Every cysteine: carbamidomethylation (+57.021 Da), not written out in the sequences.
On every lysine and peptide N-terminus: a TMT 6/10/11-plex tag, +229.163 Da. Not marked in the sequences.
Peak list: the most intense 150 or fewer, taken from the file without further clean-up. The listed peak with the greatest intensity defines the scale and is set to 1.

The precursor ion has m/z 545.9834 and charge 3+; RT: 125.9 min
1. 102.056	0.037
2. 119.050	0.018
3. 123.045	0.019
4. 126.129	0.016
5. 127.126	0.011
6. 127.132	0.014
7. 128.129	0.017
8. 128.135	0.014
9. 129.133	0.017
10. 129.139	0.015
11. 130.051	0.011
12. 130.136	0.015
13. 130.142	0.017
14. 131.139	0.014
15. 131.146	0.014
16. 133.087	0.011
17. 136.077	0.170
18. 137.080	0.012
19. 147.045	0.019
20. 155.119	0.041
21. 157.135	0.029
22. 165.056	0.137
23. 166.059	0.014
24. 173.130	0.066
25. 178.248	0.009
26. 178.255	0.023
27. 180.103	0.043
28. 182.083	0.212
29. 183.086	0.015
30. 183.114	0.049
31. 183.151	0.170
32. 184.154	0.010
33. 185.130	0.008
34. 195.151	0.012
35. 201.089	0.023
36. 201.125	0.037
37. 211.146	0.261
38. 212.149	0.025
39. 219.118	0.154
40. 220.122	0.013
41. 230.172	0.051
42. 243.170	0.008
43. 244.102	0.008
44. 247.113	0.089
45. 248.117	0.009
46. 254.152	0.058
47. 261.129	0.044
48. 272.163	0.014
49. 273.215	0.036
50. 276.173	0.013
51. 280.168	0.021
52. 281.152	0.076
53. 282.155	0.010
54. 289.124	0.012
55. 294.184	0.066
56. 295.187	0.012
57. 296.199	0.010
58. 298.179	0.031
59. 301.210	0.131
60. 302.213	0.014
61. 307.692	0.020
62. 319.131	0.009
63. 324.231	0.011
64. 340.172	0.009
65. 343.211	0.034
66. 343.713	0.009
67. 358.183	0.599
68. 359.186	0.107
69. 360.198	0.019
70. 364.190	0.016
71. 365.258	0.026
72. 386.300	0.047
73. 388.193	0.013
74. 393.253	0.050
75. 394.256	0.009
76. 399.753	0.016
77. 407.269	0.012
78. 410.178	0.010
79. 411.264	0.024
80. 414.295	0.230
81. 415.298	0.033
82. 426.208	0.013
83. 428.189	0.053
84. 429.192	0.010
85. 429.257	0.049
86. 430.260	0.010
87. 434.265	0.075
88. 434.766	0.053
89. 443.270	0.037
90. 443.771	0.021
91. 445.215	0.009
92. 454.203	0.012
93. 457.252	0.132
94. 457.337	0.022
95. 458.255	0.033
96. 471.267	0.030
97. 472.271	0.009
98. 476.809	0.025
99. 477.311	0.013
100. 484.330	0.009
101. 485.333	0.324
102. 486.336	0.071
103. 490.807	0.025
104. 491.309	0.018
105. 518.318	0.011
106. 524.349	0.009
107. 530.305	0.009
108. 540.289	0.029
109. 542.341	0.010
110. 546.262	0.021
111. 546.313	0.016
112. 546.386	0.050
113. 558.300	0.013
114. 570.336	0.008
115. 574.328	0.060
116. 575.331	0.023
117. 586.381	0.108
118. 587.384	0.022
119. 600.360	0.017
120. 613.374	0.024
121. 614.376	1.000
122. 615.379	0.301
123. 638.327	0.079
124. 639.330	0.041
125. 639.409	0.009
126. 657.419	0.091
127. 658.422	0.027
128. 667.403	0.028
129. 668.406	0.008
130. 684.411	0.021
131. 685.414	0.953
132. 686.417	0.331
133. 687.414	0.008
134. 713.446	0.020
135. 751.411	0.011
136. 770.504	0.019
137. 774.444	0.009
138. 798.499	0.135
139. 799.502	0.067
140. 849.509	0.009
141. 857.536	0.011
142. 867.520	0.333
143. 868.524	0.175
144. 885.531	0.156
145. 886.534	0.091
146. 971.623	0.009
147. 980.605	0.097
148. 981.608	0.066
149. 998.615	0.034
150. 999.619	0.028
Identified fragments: 102.056 Imm-E, 126.129 tag reporter, 127.126 tag reporter, 127.132 tag reporter, 128.129 tag reporter, 128.135 tag reporter, 129.133 tag reporter, 129.139 tag reporter, 130.136 tag reporter, 130.142 tag reporter, 131.139 tag reporter, 131.146 tag reporter, 136.077 Imm-Y, 137.080 Imm-Y M+1, 157.135 IA-CO internal, 173.130 IS-CO internal, 182.083 y1, 183.086 y1 M+1, 183.114 IS-H2O internal, 183.151 LP-CO internal, 184.154 LP-CO internal M+1, 185.130 IA internal, 201.089 AE internal, 201.125 IS internal, 211.146 LP internal, 212.149 LP internal M+1, 219.118 M(+15.99)V-CO internal, 220.122 M(+15.99)V-CO internal M+1, 230.172 whole tag, 247.113 M(+15.99)V internal, 248.117 M(+15.99)V internal M+1, 254.152 AIS-H2O internal, 261.129 LM(+15.99) internal, 272.163 AIS internal, 273.215 a1, 280.168 SLP-H2O internal, 281.152 y2, 282.155 y2 M+1, 298.179 SLP internal, 301.210 b1, 302.213 b1 M+1, 324.231 LPL internal, 358.183 PLM(+15.99) internal, 359.186 PLM(+15.99) internal M+1, 360.198 LM(+15.99)V internal, 364.190 y3-CH4SO, 386.300 a2, 410.178 y3-H2O, 411.264 ISLP internal, 414.295 b2, 415.298 b2 M+1, 428.189 y3, 429.192 y3 M+1, 457.252 PLM(+15.99)V internal, 457.337 a3, 458.255 PLM(+15.99)V internal M+1, 471.267 LPLM(+15.99) internal, 472.271 LPLM(+15.99) internal M+1, 485.333 b3, 486.336 b3 M+1, 574.328 y5-CH4SO, 575.331 y5-CH4SO M+1, 586.381 a4, 587.384 a4 M+1, 614.376 b4, 615.379 b4 M+1, 638.327 y5, 639.330 y5 M+1, 657.419 a5, 658.422 a5 M+1, 667.403 b5-H2O, 668.406 b5-H2O M+1, 685.414 b5, 686.417 b5 M+1, 687.414 y6-CH4SO, 751.411 y6, 770.504 a6, 774.444 y7-CH4SO, 798.499 b6, 799.502 b6 M+1, 857.536 a7, 867.520 b7-H2O, 868.524 b7-H2O M+1, 885.531 b7, 886.534 b7 M+1, 980.605 b8-H2O, 981.608 b8-H2O M+1, 998.615 b8, 999.619 b8 M+1
Possible peptides:
- AIAEAISLPLM(+15.99)VY - firm, 98%
Modified residues: oxidation on M11 | Elemental formula: C73[13C]4H127N14[15N]O21S | Mass error: +7.8 ppm | Matched intensity: 86% | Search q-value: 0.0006 | Protein match: 4-hydroxy-tetrahydrodipicolinate synthase (dapA, B8FQY8) | Residues: 122-134 | Species: Desulfitobacterium hafniense | Peptide ends: one end was not made by the enzyme | Residues whose order the peaks leave open: P9-L10

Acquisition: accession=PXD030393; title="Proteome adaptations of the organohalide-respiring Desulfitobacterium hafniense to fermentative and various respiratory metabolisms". The sample under study is from Desulfitobacterium hafniense DCB-2. Sample details: strain: DCB-2; material: cells; extract: OFF-Gel peptide fraction; fraction: 01. The peptides result from digestion with trypsin. Fragment spectra were generated by HCD and measured on Orbitrap Fusion Lumos.